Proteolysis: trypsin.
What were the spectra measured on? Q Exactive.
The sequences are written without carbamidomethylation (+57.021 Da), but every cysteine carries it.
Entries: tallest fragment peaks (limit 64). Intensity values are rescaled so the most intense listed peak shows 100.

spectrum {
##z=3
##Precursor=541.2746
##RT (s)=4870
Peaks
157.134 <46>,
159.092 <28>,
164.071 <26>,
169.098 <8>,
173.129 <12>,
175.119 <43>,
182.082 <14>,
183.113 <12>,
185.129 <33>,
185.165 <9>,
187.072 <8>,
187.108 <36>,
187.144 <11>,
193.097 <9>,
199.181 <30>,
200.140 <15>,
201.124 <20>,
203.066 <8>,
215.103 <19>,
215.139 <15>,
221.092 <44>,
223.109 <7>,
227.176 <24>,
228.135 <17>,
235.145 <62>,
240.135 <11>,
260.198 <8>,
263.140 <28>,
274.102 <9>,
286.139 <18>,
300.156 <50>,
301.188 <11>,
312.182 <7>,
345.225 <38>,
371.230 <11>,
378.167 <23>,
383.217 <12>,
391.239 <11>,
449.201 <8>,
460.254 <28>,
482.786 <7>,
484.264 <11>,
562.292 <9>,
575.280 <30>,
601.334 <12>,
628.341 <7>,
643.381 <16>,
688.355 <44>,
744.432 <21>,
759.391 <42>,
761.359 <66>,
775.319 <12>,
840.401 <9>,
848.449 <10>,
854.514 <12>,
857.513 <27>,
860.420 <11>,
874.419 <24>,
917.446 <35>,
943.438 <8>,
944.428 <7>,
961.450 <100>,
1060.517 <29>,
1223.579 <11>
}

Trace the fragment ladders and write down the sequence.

The 3+ precursor ion, m/z 541.2746, has neutral mass 1620.802 Da.

Start at 19.018 (water plus a proton) and follow the y series from the C-terminus:
y1 175.119: +156.101 = R
y2 312.182: +137.063 = H
y3 383.217: +71.035 = A
y4 484.264: +101.047 = T
y6 688.355: +204.091 = a mass that would fit F + G
y7 759.391: +71.036 = A
y8 874.419: +115.028 = D
y9 961.450: +87.031 = S
y10 1060.517: +99.067 = V
y11 1223.579: +163.062 = Y
End of the y ladder to MH+: 398.23 = residues left unassigned

b series (read from the N-terminus; start 1.007, a proton):
b2 185.129: +184.122 = a mass that would fit A + L/I
b3 300.156: +115.027 = D
b5 562.292: +262.136 = a mass that would fit V + Y

Given the precursor mass, the b ion at 300.156 and the y ion at 1223.579 break bonds that are 99.08 apart: V

Sequence with mass gaps: <184.122>DVYVSDA<204.091>TAHR.

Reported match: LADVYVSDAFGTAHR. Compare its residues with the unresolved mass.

The gap of 184.122 is LA, calculated 184.121.
The gap of 204.091 is FG, calculated 204.090.
The peptide's calculated mass is 1620.790 Da.

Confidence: 0.99
Peak annotations: 157.13 = a2, 175.12 = y1, 185.13 = b2, 274.10 = internal SDA, 286.14 = internal ADV, 300.16 = b3, 312.18 = y2, 378.17 = internal DVY, 383.22 = y3, 449.20 = internal ADVY, 484.26 = y4, 562.29 = b5, 688.36 = y6, 759.39 = y7, 874.42 = y8, 943.44 = y9-H2O, 944.43 = y9-NH3, 961.45 = y9, 1060.52 = y10, 1223.58 = y11